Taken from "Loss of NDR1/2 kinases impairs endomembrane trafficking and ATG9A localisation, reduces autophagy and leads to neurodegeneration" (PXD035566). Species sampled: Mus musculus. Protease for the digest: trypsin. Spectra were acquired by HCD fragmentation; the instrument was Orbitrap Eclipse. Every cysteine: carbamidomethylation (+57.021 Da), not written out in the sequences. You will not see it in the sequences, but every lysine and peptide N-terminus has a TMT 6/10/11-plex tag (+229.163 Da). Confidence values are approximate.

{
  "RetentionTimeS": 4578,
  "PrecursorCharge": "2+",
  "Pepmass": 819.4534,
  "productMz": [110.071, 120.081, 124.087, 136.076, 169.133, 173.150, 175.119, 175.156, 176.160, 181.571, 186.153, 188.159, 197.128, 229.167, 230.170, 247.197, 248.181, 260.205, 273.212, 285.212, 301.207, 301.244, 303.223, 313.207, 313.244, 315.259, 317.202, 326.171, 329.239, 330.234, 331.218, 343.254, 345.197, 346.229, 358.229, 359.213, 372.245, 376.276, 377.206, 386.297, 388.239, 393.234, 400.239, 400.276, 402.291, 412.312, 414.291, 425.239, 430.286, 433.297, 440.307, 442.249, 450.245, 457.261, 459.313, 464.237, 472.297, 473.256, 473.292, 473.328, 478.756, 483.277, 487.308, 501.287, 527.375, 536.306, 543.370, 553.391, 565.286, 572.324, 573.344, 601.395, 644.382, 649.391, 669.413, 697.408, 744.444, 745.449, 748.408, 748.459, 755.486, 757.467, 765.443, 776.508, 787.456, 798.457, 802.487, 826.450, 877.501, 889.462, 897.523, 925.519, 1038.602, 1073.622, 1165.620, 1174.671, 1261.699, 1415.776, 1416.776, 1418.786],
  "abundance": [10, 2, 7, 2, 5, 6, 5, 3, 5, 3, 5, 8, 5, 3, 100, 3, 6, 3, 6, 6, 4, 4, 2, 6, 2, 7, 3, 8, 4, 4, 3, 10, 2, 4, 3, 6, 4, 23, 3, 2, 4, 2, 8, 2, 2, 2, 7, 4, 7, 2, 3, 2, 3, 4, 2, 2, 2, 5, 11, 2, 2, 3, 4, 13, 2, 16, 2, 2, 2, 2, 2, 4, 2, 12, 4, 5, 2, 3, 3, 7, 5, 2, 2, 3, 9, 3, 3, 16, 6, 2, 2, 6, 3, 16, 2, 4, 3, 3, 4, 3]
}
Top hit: M[Oxidation]STPVEVLCK - high, 99%
PTMs: oxidation on M1
Chemical formula: C65[13C]8H126N14[15N]2O21S2
Precursor error: -0.7 ppm
Cleavages seen: 8 of 9
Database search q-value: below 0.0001
Taxon: Mus musculus
Precursor neutral mass: 1636.892 Da
Peak identities:
376.276  y1+ +K
536.306  y2+ +C
649.391  y3+ +L
748.459  y4+ +V
877.501  y5+ +E
1073.622  y7+ +PV
1174.671  y8+ +T
1261.699  y9+ +S
377.206  b1+ +M[Oxidation]
464.237  b2+ +S
565.286  b3+ +T
400.239  b2-CH4SO+
501.287  b3-CH4SO+
697.408  b5-CH4SO+
826.450  b6-CH4SO+
925.519  b7-CH4SO+
1038.602  b8-CH4SO+
787.456  parent-CH4SO++
230.170  intact tag